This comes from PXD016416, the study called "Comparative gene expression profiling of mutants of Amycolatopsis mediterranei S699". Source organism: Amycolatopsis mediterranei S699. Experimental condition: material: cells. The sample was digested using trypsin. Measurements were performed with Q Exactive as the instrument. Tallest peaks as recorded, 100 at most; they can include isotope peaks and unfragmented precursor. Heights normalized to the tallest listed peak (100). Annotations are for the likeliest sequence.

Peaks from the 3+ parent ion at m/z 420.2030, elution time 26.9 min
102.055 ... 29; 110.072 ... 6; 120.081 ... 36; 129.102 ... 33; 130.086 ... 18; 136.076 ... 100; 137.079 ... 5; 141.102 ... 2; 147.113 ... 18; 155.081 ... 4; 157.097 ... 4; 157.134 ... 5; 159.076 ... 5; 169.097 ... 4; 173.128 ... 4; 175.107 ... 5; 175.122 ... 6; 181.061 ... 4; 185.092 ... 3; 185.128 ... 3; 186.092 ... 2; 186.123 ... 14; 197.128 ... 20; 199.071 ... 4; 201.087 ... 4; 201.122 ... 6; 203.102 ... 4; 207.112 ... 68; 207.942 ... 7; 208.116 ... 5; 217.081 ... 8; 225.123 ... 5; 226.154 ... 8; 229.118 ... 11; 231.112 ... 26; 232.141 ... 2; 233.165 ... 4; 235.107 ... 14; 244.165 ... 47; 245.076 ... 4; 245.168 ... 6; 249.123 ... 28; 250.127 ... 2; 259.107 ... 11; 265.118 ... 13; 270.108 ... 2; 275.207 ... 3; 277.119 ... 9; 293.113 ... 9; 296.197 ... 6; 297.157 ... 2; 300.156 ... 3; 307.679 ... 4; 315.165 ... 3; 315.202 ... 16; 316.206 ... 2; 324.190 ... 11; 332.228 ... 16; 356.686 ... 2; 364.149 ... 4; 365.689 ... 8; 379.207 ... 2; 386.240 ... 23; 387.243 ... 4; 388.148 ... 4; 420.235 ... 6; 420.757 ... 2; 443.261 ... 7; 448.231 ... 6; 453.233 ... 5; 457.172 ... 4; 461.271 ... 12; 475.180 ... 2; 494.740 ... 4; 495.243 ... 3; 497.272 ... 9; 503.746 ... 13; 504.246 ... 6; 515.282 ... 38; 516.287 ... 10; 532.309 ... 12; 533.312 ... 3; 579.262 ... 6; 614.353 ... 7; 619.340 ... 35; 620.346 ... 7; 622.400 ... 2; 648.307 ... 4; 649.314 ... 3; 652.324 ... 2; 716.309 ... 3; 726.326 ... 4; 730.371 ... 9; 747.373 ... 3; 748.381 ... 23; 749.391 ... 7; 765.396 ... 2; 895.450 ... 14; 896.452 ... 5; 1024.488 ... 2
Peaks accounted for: 102.06: Imm-E; 120.08: Imm-F; 129.10: y1-H2O; 130.09: y1-NH3; 136.08: Imm-Y; 137.08: Imm-Y M+1; 147.11: y1; 159.08: internal SA; 186.12: internal GK; 199.07: internal ES-H2O; 201.09: internal AE; 207.11: a2; 208.12: a2 M+1; 217.08: internal ES; 235.11: b2; 249.12: internal EF-CO; 250.13: internal EF-CO M+1; 259.11: internal EF-H2O; 265.12: internal YE-CO; 275.21: y2; 277.12: internal EF; 293.11: internal YE; 297.16: internal EGK-H2O; 315.17: internal EGK; 315.20: y3-NH3; 316.21: y3-NH3 M+1; 332.23: y3; 364.15: b3; 365.69: y7-H2O^2+; 443.26: y4-H2O; 448.23: y8^2+; 461.27: y4; 503.75: y9-H2O^2+; 504.25: y9-H2O^2+ M+1; 515.28: y5-NH3; 516.29: y5-NH3 M+1; 532.31: y5; 533.31: y5 M+1; 619.34: y6; 620.35: y6 M+1; 730.37: y7-H2O; 748.38: y7; 749.39: y7 M+1; 895.45: y8; 896.45: y8 M+1; 1024.49: y9
Shortlist:
#1 AYEFESAEGKK (very strong, 99%)
Mods: none | Molecular formula: C56H83N13O20 | Calculated monoisotopic mass: 1257.5877 Da | Error: -0.4 ppm | Intensity explained: 68% | Backbone bonds with an ion: 9 of 10 | Protein: DUF899 domain-containing protein (RAM_12685, A0A9R0NUP4) | Residues: 50-60 | Species: Amycolatopsis mediterranei | Measured neutral mass: 1257.587 Da | Order not fixed by the main ion series: A1-Y2